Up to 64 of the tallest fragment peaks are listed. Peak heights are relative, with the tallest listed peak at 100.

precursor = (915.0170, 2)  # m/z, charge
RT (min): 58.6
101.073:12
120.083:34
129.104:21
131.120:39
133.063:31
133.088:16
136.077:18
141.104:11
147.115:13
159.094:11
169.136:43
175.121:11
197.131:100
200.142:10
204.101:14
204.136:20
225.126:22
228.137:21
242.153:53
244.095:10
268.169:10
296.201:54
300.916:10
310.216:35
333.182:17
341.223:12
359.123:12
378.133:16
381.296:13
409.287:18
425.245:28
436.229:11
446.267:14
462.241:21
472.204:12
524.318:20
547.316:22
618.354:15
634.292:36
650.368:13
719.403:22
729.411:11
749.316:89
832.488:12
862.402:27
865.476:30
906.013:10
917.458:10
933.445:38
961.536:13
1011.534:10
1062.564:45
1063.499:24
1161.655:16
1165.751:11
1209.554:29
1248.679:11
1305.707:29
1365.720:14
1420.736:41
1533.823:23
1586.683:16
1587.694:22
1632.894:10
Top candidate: VPVIDGSVTELTATLE(cam)K - 40% or other - 60%
Peak identities:
101.073:12 [?]
120.083:34 [?]
129.104:21 [y1-H2O]
131.120:39 [?]
133.063:31 [?]
133.088:16 [?]
136.077:18 [?]
141.104:11 [?]
147.115:13 [y1]
159.094:11 [?]
169.136:43 [a2]
175.121:11 [?]
197.131:100 [b2]
200.142:10 [?]
204.101:14 [?]
204.136:20 [?]
225.126:22 [?]
228.137:21 [?]
242.153:53 [?]
244.095:10 [?]
268.169:10 [?]
296.201:54 [b3]
300.916:10 [?]
310.216:35 [internal PVI]
333.182:17 [y2]
341.223:12 [?]
359.123:12 [?]
378.133:16 [?]
381.296:13 [?]
409.287:18 [b4]
425.245:28 [internal PVID]
436.229:11 [?]
446.267:14 [y3]
462.241:21 [?]
472.204:12 [?]
524.318:20 [b5]
547.316:22 [y4]
618.354:15 [y5]
634.292:36 [?]
650.368:13 [?]
719.403:22 [y6]
729.411:11 [?]
749.316:89 [?]
832.488:12 [y7]
862.402:27 [?]
865.476:30 [y16(2+)]
906.013:10 [parent-H2O(2+)]
917.458:10 [?]
933.445:38 [?]
961.536:13 [y8]
1011.534:10 [?]
1062.564:45 [?]
1063.499:24 [?]
1161.655:16 [y10]
1165.751:11 [?]
1209.554:29 [?]
1248.679:11 [y11]
1305.707:29 [y12]
1365.720:14 [?]
1420.736:41 [y13]
1533.823:23 [y14]
1586.683:16 [?]
1587.694:22 [?]
1632.894:10 [y15]

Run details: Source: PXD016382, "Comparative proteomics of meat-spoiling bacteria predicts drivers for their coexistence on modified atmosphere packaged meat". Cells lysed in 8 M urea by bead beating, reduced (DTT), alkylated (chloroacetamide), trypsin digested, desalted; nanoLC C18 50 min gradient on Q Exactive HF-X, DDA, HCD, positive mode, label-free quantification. Experimental condition: material: bacterial cells; medium: meat simulation medium; time: exponential growth phase. The digestion used trypsin. MS/MS on Q Exactive HF-X, fragmentation by HCD.